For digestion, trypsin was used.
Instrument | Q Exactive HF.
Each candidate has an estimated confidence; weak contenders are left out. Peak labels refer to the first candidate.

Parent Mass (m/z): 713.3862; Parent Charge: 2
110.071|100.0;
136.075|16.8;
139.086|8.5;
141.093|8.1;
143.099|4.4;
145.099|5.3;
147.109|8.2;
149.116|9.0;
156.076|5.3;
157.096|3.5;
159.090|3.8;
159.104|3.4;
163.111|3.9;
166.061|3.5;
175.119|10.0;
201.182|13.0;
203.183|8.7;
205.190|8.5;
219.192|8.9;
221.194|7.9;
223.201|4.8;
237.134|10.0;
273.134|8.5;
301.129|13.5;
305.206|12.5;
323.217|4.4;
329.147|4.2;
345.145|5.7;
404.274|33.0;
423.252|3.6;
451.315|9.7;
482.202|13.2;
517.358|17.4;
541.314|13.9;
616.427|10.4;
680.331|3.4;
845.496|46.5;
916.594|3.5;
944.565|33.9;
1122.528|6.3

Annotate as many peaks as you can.
345.145 y(2) +YY; 482.202 y(3) +H; 404.274 b(1) +[+304.2054]-V; 517.358 b(2) +I; 616.427 b(3) +V; 845.496 b(5) +ND; 944.565 b(6) +V; 541.314 b(7)++ +H; 237.134 int VH; 273.134 int HY-CO; 301.129 int HY; 110.071 imm. H; 136.075 imm. Y

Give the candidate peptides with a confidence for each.
[+304.2054]-VIVNDVHYY - 99%

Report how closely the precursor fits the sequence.
Theoretical m/z 713.3876; mass error -2.0 ppm.

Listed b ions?
b1, b2, b3, b5, b6 and b7.

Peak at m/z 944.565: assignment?
At m/z 944.565 the ion is b(6), which denotes the first 6 residues (VIVNDV), charge 1+.